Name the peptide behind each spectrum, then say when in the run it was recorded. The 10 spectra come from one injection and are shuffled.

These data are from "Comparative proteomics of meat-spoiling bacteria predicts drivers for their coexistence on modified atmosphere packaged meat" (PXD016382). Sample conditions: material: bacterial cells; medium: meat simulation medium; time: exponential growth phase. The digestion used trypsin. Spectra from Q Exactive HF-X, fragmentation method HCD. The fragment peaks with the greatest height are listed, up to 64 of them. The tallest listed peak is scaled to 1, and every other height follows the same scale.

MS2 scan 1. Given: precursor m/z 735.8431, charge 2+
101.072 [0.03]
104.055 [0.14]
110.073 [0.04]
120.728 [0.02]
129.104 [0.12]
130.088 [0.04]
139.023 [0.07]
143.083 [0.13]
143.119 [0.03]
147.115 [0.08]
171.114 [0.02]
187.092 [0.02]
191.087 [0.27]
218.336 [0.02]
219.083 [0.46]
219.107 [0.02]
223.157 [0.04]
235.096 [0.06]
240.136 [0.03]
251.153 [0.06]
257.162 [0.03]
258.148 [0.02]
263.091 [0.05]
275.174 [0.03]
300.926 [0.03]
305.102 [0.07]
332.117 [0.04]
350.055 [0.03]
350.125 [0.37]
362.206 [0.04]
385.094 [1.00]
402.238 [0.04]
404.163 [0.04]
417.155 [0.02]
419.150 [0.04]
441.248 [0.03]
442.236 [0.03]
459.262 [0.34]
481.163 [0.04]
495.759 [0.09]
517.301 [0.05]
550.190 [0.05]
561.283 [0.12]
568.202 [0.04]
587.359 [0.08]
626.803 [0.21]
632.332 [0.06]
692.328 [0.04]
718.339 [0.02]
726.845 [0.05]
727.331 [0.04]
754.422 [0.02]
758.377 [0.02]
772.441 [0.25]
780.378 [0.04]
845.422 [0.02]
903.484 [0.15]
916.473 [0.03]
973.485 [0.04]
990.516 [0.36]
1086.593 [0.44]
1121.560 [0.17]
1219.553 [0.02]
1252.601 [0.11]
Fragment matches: y1 (147.115); y2 (275.174); y3 (362.206); y4 (459.262); y5 (587.359); y7 (772.441); y8 (903.484); y9 (990.516); y9++ (495.759); y10 (1121.560); y10++ (561.283); y11 (1252.601); y11++ (626.803); y12++ (692.328); b2 (219.083); b3 (350.125); b4 (481.163); b5 (568.202); y1-H2O (129.104); y1-NH3 (130.088); y2-H2O (257.162); y2-NH3 (258.148); y4-H2O (441.248); y4-NH3 (442.236); y9-NH3 (973.485); b3-H2O (332.117); b5-H2O (550.190); a2 (191.087); precursor-NH3++ (727.331); internal MM-CO (235.096); internal MM (263.091); internal SMGQ (404.163); Q immonium (101.072); M immonium (104.055)
Peptide: SMMMSMGQKPSQK - 99%
Retention time: 33.1 min

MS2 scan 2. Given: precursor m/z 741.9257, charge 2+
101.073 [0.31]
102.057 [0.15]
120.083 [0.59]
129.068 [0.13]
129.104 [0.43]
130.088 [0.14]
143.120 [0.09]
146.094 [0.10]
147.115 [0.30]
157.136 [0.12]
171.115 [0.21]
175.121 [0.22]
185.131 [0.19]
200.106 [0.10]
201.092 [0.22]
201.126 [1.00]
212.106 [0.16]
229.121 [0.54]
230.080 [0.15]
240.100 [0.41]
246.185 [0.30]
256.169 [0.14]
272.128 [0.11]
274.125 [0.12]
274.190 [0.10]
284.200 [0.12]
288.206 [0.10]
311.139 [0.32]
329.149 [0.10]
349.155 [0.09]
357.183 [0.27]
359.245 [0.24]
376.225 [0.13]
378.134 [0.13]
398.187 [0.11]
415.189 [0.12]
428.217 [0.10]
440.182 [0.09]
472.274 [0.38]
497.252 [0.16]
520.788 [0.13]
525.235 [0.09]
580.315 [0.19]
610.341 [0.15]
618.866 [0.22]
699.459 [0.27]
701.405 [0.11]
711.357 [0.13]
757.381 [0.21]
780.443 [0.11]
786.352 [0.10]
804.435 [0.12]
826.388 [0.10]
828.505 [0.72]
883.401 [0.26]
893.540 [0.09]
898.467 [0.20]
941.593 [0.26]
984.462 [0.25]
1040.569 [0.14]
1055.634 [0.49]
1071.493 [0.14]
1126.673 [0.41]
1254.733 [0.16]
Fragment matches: y1 (175.121); y2 (288.206); y3 (359.245); y6 (699.459); y7 (828.505); y8 (941.593); y9 (1055.634); y10 (1126.673); y11 (1254.733); b2 (229.121); b3 (357.183); b4 (428.217); y11-H2O++ (618.866); b5-NH3 (525.235); a2 (201.126); internal EQA-H2O (311.139); internal EQA (329.149); Q immonium (101.073); E immonium (102.057)
Peptide: VEQANIENILALR - 99%
Another precursor seems to contribute: LGLPYHVIM[Oxidation]LSTGDMGFSAAK/3 at m/z 742.05, with y1 (147.115); b2 (171.115); b3 (284.200); y4 (376.225); y6 (580.315); y7 (711.357); y8 (826.388); b8 (893.540); y10 (984.462); b9 (1040.569); y11 (1071.493)
Retention time: 57.0 min

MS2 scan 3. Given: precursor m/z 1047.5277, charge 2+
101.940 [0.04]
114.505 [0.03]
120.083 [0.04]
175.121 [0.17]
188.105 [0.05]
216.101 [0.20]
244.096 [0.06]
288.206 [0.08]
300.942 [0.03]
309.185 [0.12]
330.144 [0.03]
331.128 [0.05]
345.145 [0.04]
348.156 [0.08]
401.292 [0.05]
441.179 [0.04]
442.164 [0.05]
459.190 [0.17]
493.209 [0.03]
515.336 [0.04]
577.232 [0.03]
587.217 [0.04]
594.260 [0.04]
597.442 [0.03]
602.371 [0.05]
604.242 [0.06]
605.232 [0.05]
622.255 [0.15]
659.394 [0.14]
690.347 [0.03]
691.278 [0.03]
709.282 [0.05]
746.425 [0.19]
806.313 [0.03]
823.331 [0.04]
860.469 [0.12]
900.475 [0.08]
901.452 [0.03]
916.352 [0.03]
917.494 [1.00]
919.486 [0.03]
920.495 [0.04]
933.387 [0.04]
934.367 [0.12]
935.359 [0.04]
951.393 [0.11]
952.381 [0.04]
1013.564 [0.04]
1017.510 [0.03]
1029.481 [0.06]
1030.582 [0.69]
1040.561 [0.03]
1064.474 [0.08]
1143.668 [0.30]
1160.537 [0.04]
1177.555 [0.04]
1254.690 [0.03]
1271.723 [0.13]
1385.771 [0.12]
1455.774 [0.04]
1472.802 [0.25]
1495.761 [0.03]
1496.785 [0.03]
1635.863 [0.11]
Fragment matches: y1 (175.121); y2 (288.206); y3 (401.292); y4 (515.336); y5 (602.371); y6 (659.394); y7 (746.425); y8 (860.469); y9 (917.494); y10 (1030.582); y11 (1143.668); y12 (1271.723); y13 (1385.771); y14 (1472.802); y15 (1635.863); b2 (216.101); b3 (331.128); b4 (459.190); b5 (622.255); b6 (709.282); b7 (823.331); b8 (951.393); b9 (1064.474); b10 (1177.555); y12-NH3 (1254.690); y14-NH3 (1455.774); b4-H2O (441.179); b4-NH3 (442.164); b5-H2O (604.242); b5-NH3 (605.232); b6-H2O (691.278); b7-NH3 (806.313); b8-H2O (933.387); b8-NH3 (934.367); b10-NH3 (1160.537); a2 (188.105); a5 (594.260); internal DQ (244.096); internal SNQ (330.144); internal TDQ (345.145); internal QYSN (493.209)
Peptide: NTDQYSNQIIGNSGSNLLR - 99%
Retention time: 48.1 min

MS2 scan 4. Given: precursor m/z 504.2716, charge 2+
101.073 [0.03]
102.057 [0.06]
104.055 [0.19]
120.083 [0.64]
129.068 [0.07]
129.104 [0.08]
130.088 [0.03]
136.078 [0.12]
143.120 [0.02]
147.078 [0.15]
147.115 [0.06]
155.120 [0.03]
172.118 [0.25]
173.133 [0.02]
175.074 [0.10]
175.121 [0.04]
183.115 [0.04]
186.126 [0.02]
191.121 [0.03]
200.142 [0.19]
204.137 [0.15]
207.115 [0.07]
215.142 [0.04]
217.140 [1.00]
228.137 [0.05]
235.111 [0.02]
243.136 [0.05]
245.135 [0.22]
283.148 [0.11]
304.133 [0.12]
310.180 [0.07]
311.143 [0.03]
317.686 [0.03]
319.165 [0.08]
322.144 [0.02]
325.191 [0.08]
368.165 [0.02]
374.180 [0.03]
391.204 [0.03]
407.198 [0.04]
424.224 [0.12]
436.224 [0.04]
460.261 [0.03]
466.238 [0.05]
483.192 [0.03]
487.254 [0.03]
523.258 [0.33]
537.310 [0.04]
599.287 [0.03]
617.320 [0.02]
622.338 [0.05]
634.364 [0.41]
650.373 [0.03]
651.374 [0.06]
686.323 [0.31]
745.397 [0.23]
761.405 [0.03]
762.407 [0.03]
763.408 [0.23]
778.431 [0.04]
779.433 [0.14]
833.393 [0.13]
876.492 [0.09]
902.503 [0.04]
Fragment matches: y1 (147.115); y2 (310.180); y3 (424.224); y4 (537.310); y5 (634.364); y5++ (317.686); y6 (763.408); y7 (876.492); b2 (245.135); b3 (374.180); y1-H2O (129.104); y1-NH3 (130.088); y3-NH3 (407.198); y6-H2O (745.397); a2 (217.140); internal LN-CO (200.142); internal IE-CO (215.142); internal LN (228.137); internal IE (243.136); internal PLN (325.191); internal LNY (391.204); E immonium (102.057); M immonium (104.055); Y immonium (136.078)
Peptide: MIEPLNYK - 99%
Another precursor seems to contribute: SSFYGFDGK/2 at m/z 504.23, with b2 (175.074); y2 (204.137); y3 (319.165); b3 (322.144); y4 (466.238); y5 (523.258); y6 (686.323); y7 (833.393)
Retention time: 42.9 min

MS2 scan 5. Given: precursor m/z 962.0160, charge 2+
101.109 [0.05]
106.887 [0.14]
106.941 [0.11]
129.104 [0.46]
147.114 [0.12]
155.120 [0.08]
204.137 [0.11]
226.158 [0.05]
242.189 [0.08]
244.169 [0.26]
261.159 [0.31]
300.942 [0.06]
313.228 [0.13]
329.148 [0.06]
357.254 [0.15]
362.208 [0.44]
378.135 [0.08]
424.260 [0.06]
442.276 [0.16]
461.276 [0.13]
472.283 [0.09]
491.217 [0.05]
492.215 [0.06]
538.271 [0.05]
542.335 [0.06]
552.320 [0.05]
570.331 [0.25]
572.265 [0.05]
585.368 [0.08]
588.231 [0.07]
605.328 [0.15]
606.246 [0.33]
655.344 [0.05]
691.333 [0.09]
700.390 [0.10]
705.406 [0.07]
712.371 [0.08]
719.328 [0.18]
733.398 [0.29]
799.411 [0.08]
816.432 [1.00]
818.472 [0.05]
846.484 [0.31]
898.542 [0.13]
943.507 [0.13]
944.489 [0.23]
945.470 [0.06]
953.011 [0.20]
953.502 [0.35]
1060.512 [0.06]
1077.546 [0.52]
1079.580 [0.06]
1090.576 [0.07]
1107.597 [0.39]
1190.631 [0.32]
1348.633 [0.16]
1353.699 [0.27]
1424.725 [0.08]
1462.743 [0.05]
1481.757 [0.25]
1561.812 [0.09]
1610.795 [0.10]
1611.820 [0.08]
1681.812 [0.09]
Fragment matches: y1 (147.114); y2 (204.137); y3 (261.159); y4 (362.208); y5 (461.276); y7 (605.328); y9 (816.432); y11 (1077.546); y12 (1190.631); y13 (1353.699); y14 (1424.725); y15 (1481.757); y16 (1610.795); b2 (242.189); b3 (313.228); b4 (442.276); b6 (570.331); b7 (733.398); b8 (846.484); b10 (1107.597); b14 (1462.743); b15 (1561.812); y1-H2O (129.104); y9-NH3 (799.411); y11-NH3 (1060.512); b4-H2O (424.260); b6-H2O (552.320); b9-NH3 (943.507); b10-NH3 (1090.576); a1 (101.109); a6 (542.335); a7 (705.406); precursor-H2O++ (953.011); precursor-NH3++ (953.502); internal AEGA (329.148); internal YINF (538.271)
Peptide: KLAEGAYINFPNGSVTGGK - 99%
Retention time: 45.2 min

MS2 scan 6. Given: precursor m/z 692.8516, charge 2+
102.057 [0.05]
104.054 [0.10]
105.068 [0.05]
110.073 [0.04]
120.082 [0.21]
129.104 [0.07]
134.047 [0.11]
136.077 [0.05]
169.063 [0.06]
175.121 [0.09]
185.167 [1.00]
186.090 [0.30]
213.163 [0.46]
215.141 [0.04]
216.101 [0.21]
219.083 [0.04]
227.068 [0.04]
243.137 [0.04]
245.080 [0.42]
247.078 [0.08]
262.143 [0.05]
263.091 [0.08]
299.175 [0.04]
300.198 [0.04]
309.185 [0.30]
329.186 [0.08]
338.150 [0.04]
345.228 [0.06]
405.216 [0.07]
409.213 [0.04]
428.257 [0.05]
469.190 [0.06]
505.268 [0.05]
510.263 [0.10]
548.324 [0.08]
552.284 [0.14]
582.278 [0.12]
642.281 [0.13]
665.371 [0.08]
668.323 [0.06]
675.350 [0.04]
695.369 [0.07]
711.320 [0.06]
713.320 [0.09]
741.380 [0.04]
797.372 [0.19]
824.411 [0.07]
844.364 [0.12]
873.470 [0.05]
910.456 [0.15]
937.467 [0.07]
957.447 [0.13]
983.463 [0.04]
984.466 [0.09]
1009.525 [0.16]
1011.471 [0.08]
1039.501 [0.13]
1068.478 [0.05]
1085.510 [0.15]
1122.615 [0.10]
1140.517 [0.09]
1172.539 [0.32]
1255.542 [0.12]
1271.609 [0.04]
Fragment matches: y1 (134.047); y2 (263.091); y5 (642.281); y6 (713.320); y7 (844.364); y8 (957.447); y9 (1085.510); y10 (1172.539); y11 (1271.609); b2 (213.163); b3 (300.198); b4 (428.257); b9 (1009.525); b9++ (505.268); b10 (1122.615); y2-H2O (245.080); y9-NH3 (1068.478); a2 (185.167); internal EI-CO (215.141); internal SQ (216.101); internal EI (243.137); internal SQL (329.186); internal AHE (338.150); internal MAHE (469.190); E immonium (102.057); M immonium (104.054); H immonium (110.073)
Peptide: LVSQLMAHEIED - 99%
Retention time: 47.4 min

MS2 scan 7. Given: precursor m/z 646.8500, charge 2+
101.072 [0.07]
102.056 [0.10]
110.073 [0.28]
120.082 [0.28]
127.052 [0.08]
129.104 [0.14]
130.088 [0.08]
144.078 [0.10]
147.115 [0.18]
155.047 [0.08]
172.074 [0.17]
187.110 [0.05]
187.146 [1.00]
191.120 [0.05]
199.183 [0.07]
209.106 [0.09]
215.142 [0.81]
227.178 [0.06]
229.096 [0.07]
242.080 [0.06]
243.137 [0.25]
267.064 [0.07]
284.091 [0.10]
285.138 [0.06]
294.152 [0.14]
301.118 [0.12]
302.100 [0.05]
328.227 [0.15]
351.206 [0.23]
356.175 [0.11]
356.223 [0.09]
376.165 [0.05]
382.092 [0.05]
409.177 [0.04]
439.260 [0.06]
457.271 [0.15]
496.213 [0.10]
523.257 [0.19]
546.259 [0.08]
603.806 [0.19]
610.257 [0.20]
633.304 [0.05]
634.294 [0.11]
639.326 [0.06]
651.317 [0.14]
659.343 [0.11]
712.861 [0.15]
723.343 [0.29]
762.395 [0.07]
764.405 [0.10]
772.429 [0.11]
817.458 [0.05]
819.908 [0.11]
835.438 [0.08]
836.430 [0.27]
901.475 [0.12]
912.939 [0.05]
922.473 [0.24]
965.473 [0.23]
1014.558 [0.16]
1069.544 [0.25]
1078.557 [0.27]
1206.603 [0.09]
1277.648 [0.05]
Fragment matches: y1 (147.115); y2 (294.152); y3 (409.177); y4 (496.213); y5 (610.257); y6 (723.343); y7 (836.430); y8 (965.473); y9 (1078.557); b2 (215.142); b3 (328.227); b4 (457.271); y1-H2O (129.104); y1-NH3 (130.088); y5-CH4SO (546.259); y6-CH4SO (659.343); y7-CH4SO (772.429); y8-CH4SO (901.475); y9-CH4SO (1014.558); b4-H2O (439.260); a2 (187.146); internal LL-CO (199.183); internal LL (227.178); internal LE (243.137); internal LLE (356.223); E immonium (102.056)
Peptide: TLLEILNSDM[Oxidation]K - 99%
Retention time: 53.9 min

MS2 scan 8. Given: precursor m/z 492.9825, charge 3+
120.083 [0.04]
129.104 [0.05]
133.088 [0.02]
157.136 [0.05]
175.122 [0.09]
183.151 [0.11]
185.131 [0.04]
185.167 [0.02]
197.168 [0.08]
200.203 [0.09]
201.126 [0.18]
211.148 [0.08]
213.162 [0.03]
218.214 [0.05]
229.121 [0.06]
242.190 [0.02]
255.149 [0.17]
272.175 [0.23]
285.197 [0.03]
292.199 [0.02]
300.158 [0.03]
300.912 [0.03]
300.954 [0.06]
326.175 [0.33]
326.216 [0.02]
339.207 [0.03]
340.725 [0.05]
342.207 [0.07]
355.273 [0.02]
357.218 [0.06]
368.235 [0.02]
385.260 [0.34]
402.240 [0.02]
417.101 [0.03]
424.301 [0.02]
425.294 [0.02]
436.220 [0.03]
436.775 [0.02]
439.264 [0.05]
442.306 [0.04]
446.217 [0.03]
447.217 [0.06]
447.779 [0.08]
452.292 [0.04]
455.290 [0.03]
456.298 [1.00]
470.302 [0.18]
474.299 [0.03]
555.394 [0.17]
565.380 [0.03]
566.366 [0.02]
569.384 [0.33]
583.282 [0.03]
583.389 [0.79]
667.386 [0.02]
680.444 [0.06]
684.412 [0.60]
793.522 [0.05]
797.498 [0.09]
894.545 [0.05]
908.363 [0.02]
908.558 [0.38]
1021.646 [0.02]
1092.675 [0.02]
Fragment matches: y1 (175.122); y2 (272.175); y3 (385.260); y4 (456.298); y5 (569.384); y5++ (285.197); y6 (684.412); y7 (797.498); y8 (894.545); y8++ (447.779); b2 (242.190); b3 (357.218); b4 (470.302); b5 (583.389); b5++ (292.199); b6 (680.444); b6++ (340.725); b7 (793.522); b8 (908.558); b9 (1021.646); b10 (1092.675); y2-NH3 (255.149); y3-NH3 (368.235); y6-NH3 (667.386); b3-H2O (339.207); b4-H2O (452.292); b5-H2O (565.380); b5-NH3 (566.366); a4 (442.306); a5 (555.394); internal IA-CO (157.136); internal LP-CO (183.151); internal IA (185.131); internal LD-CO (201.126); internal LP (211.148); internal LD (229.121); internal DIA (300.158); internal PLD (326.175); internal LDI (342.207); internal DILP (439.264); internal LDIL (455.290)
Peptide: KLDILPLDIALPR - 99%
Retention time: 60.5 min

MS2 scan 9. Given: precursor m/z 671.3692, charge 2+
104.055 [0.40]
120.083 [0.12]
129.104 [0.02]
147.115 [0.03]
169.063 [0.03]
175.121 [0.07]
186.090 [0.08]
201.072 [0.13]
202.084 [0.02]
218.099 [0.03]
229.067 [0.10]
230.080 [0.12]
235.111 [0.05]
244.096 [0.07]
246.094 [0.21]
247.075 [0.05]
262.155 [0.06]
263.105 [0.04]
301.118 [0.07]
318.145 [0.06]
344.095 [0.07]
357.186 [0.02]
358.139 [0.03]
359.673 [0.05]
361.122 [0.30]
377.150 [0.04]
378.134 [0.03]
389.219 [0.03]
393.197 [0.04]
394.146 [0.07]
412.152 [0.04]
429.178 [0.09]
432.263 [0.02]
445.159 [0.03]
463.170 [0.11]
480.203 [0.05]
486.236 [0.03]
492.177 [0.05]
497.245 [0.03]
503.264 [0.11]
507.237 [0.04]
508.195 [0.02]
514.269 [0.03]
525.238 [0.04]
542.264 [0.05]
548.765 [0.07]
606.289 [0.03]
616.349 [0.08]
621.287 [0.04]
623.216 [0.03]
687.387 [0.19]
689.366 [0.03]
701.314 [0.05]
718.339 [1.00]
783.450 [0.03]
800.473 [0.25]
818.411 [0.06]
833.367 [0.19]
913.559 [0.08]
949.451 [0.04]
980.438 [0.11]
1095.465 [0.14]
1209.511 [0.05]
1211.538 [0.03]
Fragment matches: y1 (147.115); y3 (389.219); y4 (503.264); y5 (616.349); y6 (687.387); y7 (800.473); y8 (913.559); b2 (186.090); b3 (301.118); b4 (429.178); b5 (542.264); y1-H2O (129.104); y4-NH3 (486.236); y7-NH3 (783.450); b2-NH3 (169.063); b4-NH3 (412.152); b5-NH3 (525.238); a5 (514.269); internal NDQ (358.139)
Peptide: ANDQIIAINNQK - 99%
Another precursor seems to contribute: MNDFDPNNMSR/2 at m/z 670.78, with y1 (175.121); b2 (246.094); y2 (262.155); b3 (361.122); y3 (393.197); b4 (508.195); y5 (621.287); y6 (718.339); y7 (833.367); y8 (980.438); y9 (1095.465); y10 (1209.511)
Retention time: 38.3 min

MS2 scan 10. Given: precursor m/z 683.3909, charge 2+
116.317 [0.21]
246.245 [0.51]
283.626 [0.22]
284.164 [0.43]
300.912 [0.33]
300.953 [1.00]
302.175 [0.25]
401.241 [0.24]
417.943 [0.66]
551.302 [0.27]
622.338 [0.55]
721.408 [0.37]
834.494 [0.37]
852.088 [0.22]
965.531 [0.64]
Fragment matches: y5 (551.302); y6 (622.338); y7 (721.408); y8 (834.494); y9 (965.531); b3 (302.175); b4 (401.241); b3-H2O (284.164)
Peptide: STLVMLVAAFTGR - 99%
Retention time: 68.4 min